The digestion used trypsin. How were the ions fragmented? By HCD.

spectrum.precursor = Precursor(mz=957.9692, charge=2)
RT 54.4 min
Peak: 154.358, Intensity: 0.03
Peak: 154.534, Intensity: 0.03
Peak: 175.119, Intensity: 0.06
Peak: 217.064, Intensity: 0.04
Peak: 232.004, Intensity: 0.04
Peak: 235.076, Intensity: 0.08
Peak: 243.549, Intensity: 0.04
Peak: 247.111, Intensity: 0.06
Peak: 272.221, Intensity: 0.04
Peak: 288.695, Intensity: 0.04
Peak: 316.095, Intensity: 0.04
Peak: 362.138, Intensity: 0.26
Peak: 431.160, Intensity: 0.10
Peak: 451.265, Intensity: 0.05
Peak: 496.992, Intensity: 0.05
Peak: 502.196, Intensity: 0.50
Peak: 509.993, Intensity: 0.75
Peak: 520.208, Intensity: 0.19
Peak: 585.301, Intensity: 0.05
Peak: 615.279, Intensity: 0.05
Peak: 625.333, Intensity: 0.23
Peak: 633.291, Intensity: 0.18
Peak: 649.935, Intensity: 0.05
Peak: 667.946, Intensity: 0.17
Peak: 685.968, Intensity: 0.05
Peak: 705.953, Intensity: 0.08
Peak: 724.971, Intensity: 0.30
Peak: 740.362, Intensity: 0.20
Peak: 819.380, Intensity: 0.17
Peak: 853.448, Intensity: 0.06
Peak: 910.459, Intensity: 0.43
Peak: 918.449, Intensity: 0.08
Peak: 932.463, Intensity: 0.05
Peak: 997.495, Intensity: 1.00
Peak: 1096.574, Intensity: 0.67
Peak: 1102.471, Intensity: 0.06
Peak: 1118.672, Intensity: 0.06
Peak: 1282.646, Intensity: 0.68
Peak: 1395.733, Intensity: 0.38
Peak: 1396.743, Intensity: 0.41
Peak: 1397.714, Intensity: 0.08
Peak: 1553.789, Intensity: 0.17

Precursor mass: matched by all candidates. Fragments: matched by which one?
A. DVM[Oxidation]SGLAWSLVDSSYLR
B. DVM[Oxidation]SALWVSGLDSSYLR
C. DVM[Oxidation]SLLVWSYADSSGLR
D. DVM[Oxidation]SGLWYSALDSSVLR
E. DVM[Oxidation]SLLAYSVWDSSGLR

DVM[Oxidation]SALWVSGLDSSYLR, choice B. Looking at matched b and y ions, we get 6 for A, 16 for B, 3 for C, 3 for D and 3 for E.

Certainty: firm
Fragment matches:
997.495,y9
1282.646,y11
1096.574,y10
502.196,b5-H2O
910.459,y8
1396.743,y12 13C
1395.733,y12
362.138,b3
625.333,y5
740.362,y6
520.208,b5
633.291,b6
819.380,b7
1553.789,y14
431.160,b4-H2O
918.449,b8
235.076,int M[Oxidation]S
853.448,y7
247.111,int VM[Oxidation]
175.119,y1
615.279,b6-H2O
451.265,y3
217.064,int M[Oxidation]S-H2O